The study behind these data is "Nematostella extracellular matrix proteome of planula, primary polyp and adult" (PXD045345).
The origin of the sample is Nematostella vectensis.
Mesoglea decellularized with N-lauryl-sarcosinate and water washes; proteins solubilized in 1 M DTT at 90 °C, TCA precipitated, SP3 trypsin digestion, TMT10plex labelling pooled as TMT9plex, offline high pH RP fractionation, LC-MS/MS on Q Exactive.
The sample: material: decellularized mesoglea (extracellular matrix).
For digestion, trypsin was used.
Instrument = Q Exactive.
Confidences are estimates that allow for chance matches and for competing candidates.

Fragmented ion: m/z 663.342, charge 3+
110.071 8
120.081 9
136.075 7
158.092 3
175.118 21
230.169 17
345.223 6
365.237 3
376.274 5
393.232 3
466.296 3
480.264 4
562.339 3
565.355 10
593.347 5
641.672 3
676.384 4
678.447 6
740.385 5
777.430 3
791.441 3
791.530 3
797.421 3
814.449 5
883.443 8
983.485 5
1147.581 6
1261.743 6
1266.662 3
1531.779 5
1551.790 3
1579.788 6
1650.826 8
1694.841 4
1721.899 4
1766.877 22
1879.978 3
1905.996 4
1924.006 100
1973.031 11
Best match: [TMT6plex]-YSIM[Oxidation]TFGERPSEAVR (prob. 0.99)
Explained intensity: 42%
Precursor neutral mass: 1987.004 Da
Explained peaks:
110.071 8 unknown
120.081 9 imm(F)
136.075 7 imm(Y)
158.092 3 y1-NH3
175.118 21 y1
230.169 17 cleaved tag
345.223 6 y3
365.237 3 a1
376.274 5 unknown
393.232 3 b1
466.296 3 unknown
480.264 4 b2
562.339 3 unknown
565.355 10 a3
593.347 5 b3
641.672 3 unknown
676.384 4 b4-CH4SO
678.447 6 unknown
740.385 5 b4
777.430 3 b5-CH4SO
791.441 3 unknown
791.530 3 unknown
797.421 3 y7-NH3
814.449 5 y7
883.443 8 unknown
983.485 5 y9-NH3
1147.581 6 y10
1261.743 6 unknown
1266.662 3 b9-CH4SO
1531.779 5 y14-CH4SO
1551.790 3 unknown
1579.788 6 b12-CH4SO
1650.826 8 b13-CH4SO
1694.841 4 unknown
1721.899 4 unknown
1766.877 22 unknown
1879.978 3 unknown
1905.996 4 unknown
1924.006 100 unknown
1973.031 11 unknown